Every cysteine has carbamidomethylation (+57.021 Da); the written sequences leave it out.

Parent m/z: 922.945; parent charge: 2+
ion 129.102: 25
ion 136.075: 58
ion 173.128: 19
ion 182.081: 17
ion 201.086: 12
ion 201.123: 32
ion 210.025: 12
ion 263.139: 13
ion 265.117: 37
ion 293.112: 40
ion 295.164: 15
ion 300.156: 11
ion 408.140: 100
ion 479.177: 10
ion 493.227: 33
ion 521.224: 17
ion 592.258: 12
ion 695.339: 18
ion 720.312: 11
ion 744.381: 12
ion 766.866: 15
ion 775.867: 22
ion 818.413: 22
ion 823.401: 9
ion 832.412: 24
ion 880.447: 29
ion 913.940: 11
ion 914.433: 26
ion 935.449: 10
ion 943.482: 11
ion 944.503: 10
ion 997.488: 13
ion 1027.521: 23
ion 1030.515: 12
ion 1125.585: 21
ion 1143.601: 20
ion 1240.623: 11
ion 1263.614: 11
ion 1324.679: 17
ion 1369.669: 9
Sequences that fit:
1) YEDIAQKSKAEAESLY (confidence 99%)
PTMs: none
Theoretical neutral mass: 1843.8840 Da
Cleavages seen: 10 of 15
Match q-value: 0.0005
Source protein: Keratin, type II cytoskeletal 1 (KRT1, P04264)
Organism: Homo sapiens
Precursor neutral mass: 1843.875 Da
Termini: one end was not made by the enzyme
Order taken from the database: Y1-E2, K9-E11, A12-S14
What each peak is: 136.075 (immonium Y), 173.128 (internal SL-CO), 182.081 (y1), 201.086 (internal AE), 201.123 (internal SL), 265.117 (a2), 293.112 (b2), 295.164 (y2), 300.156 (internal DIA), 408.140 (b3), 493.227 (y4-H2O), 521.224 (b4), 592.258 (b5), 720.312 (b6), 766.866 (b14-H2O²⁺), 775.867 (b14²⁺), 823.401 (b15-H2O²⁺), 832.412 (b15²⁺), 913.940 (prec-H2O²⁺), 914.433 (prec-NH3²⁺), 935.449 (b8), 997.488 (y9), 1125.585 (y10), 1263.614 (b11), 1324.679 (y12)

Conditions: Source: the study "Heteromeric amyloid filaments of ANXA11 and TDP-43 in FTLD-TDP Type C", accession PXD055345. The sample under study is from Homo sapiens. Experimental condition: material: prefrontal cortex, sarkosyl-insoluble filament extract; clinical group: FTLD-TDP type C; extract: sarkosyl-insoluble, chymotrypsin digest; fraction: 2. Enzymatic digestion was performed using chymotrypsin. Instrument = Q Exactive Plus; fragmentation = HCD.